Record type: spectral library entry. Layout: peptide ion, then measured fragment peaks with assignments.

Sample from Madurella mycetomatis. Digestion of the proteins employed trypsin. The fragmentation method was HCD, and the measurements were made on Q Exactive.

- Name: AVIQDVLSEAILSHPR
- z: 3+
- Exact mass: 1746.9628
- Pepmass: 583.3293
peak_mz    INTENSITY  annotation
143.118    89         a_2
156.077    29
171.113    53         b_2
173.128    23         int(LS-CO)
175.118    27         y_1
183.113    15         int(LS-H2O)
183.149    37
185.165    14
187.107    21         int(DV-CO)
198.087    15
199.181    23
201.123    26         int(LS)
211.144    19
215.103    16         int(DV)
217.082    17         int(SE)
229.117    19
229.155    31
242.150    19         int(IQ)
244.092    36         int(QD)
268.166    19
272.171    46         y_2
284.195    14         b_3
288.116    17         int(SEA)
343.161    29         int(QDV)
357.176    39         int(IQD)
439.217    14
440.496    14
496.262    67         y_4
609.346    87         y_5
700.371    77
722.430    53         y_6
793.465    59         y_7
886.472    14
922.510    39         y_8
1009.542   100        y_9
1122.627   44         y_10
1124.648   20
1222.664   18
1255.712   18
1509.240   16
Est. probability: 99%

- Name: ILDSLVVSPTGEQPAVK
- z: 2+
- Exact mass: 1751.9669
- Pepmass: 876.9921
peak_mz    INTENSITY  annotation
169.097    22         int(PA)
173.128    14         int(SL-CO)
185.164    11         int(LV-CO)
199.107    10         int(PT)
199.180    30         a_2
201.123    32         int(SL)
213.160    10         int(LV)
227.175    22         b_2
268.166    12         int(PAV)
298.139    56         int(LDS-H2O)
300.192    28         y_3-NH3
316.150    49         int(LDS)
342.203    15         b_3
355.193    10
385.171    15         int(PTGE)
397.206    12
401.239    11         a_4
402.200    11
411.223    31         b_4-H2O
414.271    100        y_4
415.221    17         y_8^2
429.233    30         b_4
510.292    17
513.228    40         int(PTGEQ)
525.307    35         y_5-NH3
528.302    13
593.312    14
600.261    25
627.378    10
681.322    16
728.393    17         y_7
780.385    11
811.414    11
926.490    51         y_9
1013.525   68         y_10
1070.745   10
1112.591   38         y_11
1211.667   27         b_12
1397.697   14
1527.839   13
Est. probability: 98%

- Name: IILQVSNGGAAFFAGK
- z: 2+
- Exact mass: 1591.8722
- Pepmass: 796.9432
peak_mz    INTENSITY  annotation
142.047    6
147.113    10         y_1
159.092    25
173.128    11
175.119    10
186.124    9          y_2-H2O
199.180    100        a_2
201.123    10
204.134    21         y_2
227.175    68         b_2
230.114    25
242.149    49         int(LQ)
275.172    24         y_3
312.932    11
323.116    10
340.260    17         b_3
355.234    22         int(ILQ)
422.239    43         y_4
440.186    23
468.319    13         b_4
565.462    11
569.310    23         y_5
606.258    13
620.276    18
640.347    18         y_6
825.422    18         y_9
1026.500   32         y_11
1125.568   21         y_12
Est. probability: 99%

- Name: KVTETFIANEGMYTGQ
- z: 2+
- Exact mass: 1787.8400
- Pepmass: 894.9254
peak_mz    INTENSITY  annotation
141.065    14
147.076    98         y_1
149.080    16
159.076    19
169.060    17
170.045    43
175.119    20
186.089    15         y_2-H2O
187.071    68         y_2-NH3
201.123    15
204.098    100        y_2
231.097    18
237.122    30
244.093    23
247.108    17
249.122    24
265.119    26
300.154    17
305.146    29         y_3
315.132    18         int(ANE)
332.144    15         int(TET)
355.127    15
375.316    15
461.204    30
468.211    17         y_4
479.211    17         int(TETF)
517.308    20
541.303    20         b_5-H2O
706.377    31         b_6
796.340    17
819.461    35         b_7
823.678    15
847.350    26
853.874    17
858.480    41
890.489    25
1101.516   43
1190.591   30
1202.566   34
1256.710   90
Est. probability: 99%

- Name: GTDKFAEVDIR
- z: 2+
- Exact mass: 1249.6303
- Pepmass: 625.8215
peak_mz    INTENSITY  annotation
141.066    9          b_2-H2O
147.113    4
156.113    4
158.092    4          y_1-NH3
159.077    5          b_2
175.119    24         y_1
184.108    4
189.087    5          int(TD-CO)
201.124    4
209.092    6
212.103    11
217.082    4          int(TD)
226.119    23
244.128    13         int(DK)
255.145    4
256.093    5          b_3-H2O
271.176    4          y_2-NH3
272.172    4
288.203    100        y_2
291.167    6
325.187    5
348.155    3          int(FAE)
382.211    3
384.188    4          b_4-H2O
402.244    5
403.232    3          y_3
404.252    4
470.270    4
502.298    9          y_4
518.289    4
531.258    7          b_5-H2O
549.266    7          b_5
615.347    34
631.339    7          y_5
697.372    4
702.377    29         y_6
728.427    5
782.450    8
849.445    40         y_7
977.539    4          y_8
Est. probability: 99%